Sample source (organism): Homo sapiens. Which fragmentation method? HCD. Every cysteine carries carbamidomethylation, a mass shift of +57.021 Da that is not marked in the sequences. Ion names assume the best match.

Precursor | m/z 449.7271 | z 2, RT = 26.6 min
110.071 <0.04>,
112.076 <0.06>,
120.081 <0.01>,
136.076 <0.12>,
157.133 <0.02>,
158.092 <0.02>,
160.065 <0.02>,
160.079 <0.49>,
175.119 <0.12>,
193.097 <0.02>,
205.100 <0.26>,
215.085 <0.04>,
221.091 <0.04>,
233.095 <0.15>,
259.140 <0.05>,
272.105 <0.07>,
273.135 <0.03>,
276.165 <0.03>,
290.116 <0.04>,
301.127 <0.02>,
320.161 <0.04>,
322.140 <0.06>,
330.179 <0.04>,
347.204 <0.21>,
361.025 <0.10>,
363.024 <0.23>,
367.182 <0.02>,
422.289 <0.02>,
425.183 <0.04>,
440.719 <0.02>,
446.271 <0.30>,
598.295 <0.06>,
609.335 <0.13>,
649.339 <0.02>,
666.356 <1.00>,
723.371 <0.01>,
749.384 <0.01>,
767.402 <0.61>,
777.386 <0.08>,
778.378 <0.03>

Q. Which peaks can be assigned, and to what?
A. 175.12 [y1+ +R], 276.17 [y2+ +T], 347.20 [y3+ +A], 446.27 [y4+ +V], 609.34 [y5+ +Y], 666.36 [y6+ +G], 767.40 [y7+ +T], 233.10 [b2+ +MT], 290.12 [b3+ +G], 158.09 [y1-NH3+], 259.14 [y2-NH3+], 330.18 [y3-NH3+], 215.09 [b2-H2O+], 272.11 [b3-H2O+], 205.10 [a2+], 440.72 [p-H2O++], 193.10 [GY-CO internal], 221.09 [GY internal], 320.16 [GYV internal], 322.14 [TGY internal], 136.08 [immonium Y]

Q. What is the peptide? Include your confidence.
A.
1) MTGYVATR	confident, 99%

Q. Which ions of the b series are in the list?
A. b2 and b3.

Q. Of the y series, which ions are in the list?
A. y1, y2, y3, y4, y5, y6 and y7.

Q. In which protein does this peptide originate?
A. Mitogen-activated protein kinase 14 (MAPK14, Q16539), residues 179 to 186; the same sequence is also encoded elsewhere (other genes: 1).

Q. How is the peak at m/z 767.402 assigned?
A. That peak, m/z 767.402, is y7+: the last 7 residues (TGYVATR), charge 1+.